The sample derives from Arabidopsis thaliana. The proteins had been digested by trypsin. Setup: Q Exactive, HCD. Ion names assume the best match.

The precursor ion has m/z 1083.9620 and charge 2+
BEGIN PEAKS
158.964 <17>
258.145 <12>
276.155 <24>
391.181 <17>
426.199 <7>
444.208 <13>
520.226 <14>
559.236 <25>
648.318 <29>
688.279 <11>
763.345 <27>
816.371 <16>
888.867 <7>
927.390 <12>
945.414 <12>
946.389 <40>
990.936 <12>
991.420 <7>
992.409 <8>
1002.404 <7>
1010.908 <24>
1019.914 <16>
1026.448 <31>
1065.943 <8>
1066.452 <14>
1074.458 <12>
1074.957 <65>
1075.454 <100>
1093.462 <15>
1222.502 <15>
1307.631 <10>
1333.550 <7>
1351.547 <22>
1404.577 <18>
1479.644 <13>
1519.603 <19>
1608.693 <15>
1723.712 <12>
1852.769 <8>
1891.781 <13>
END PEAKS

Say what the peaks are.
1075.45 → precursor-NH3^2
1074.96 → precursor-H2O^2
946.39 → b_16^2
1026.45 → y_17^2
648.32 → y_5
763.35 → y_6
559.24 → b_5
276.16 → y_2
1010.91 → b_17^2
1351.55 → y_11
1519.60 → b_13
1404.58 → b_12
391.18 → y_3
816.37 → b_7
1608.69 → y_13
1093.46 → y_9
1222.50 → y_10
520.23 → y_4
1479.64 → y_12
444.21 → b_4
1891.78 → b_16
1723.71 → y_14
1074.46 → b_9
258.15 → y_2-H2O
990.94 → y_16^2
945.41 → b_8
688.28 → b_6
992.41 → y_8
1852.77 → y_15
888.87 → b_15^2
1002.40 → b_17-NH3^2
1333.55 → y_11-H2O
426.20 → b_4-H2O

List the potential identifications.
  DAKEDEKEETNDDKEDEK - confident

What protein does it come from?
DEK domain-containing chromatin-associated protein 3 (DEK3, Q9SUA1), residues 260 to 277; the same sequence is also encoded elsewhere (other genes: 3).

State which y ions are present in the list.
y2, y3, y4, y5, y6, y8, y9, y10, y11, y12, y13, y14, y15, y16 and y17.